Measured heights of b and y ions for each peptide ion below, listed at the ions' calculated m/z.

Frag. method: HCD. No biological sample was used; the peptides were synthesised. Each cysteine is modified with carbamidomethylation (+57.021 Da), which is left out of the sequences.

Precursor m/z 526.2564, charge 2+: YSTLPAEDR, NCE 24
888.442,90 y8
801.410,210 y7
700.362,100 y6
587.278,999 y5
490.226,20 y4
465.234,40 b4
352.150,90 b3
350.685,20 y6^2+
294.143,140 y5^2+
290.146,20 y2
251.103,100 b2
175.119,10 y1

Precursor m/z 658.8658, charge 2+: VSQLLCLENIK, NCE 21
1217.656,60 y10
1170.619,100 b10
1130.624,120 y9
1057.535,40 b9
1002.565,480 y8
943.492,100 b8
889.481,879 y7
814.449,70 b7
776.397,999 y6
701.365,70 b6
616.366,210 y5
609.332,290 y10^2+
565.816,500 y9^2+
541.334,350 b5
503.282,250 y4
501.786,20 y8^2+
445.244,30 y7^2+
428.250,430 b4
388.702,20 y6^2+
374.240,240 y3
315.166,350 b3
260.197,80 y2
187.108,90 b2
147.113,160 y1

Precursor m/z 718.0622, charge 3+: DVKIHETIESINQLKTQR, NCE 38
1430.796,160 y12
1216.664,180 y10
1152.589,80 b10
1087.622,300 y9
1065.557,80 b9
1000.590,120 y8
887.506,759 y7
848.952,130 y14^2+
823.431,120 b7
780.423,220 y13^2+
773.463,290 y6
690.362,70 b12^2+
645.404,450 y5
593.341,100 b5
544.315,90 y9^2+
532.320,719 y4
456.282,240 b4
444.257,140 y7^2+
412.219,120 b7^2+
404.225,509 y3
361.695,120 b6^2+
343.198,100 b3
303.178,160 y2
266.664,60 y4^2+
215.103,160 b2
175.119,999 y1